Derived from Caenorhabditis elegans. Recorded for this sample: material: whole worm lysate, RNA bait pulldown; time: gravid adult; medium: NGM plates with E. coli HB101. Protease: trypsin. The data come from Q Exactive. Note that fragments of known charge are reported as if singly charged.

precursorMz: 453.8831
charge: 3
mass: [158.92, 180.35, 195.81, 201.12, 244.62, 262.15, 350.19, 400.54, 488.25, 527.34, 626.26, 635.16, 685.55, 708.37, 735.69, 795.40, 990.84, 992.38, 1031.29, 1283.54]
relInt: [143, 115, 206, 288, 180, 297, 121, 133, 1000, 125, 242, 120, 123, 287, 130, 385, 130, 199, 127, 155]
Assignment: DLMHEFVPESR
Certainty: 90%
Chemical formula: C59H90N16O19S
Monoisotopic mass: 1358.6289 Da
Error: -1.0 ppm
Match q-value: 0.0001
From protein: GTF3C1 extended winged-helix domain-containing protein (tftc-1, U4PBT1)
Location: 909-919
Residues the ladder does not order: D1-E5, F6-V7, P8-E9, S10-R11
What each peak is:
- 201.12: a2
- 244.62: y4^2+
- 262.15: y2
- 488.25: y4
- 626.26: b5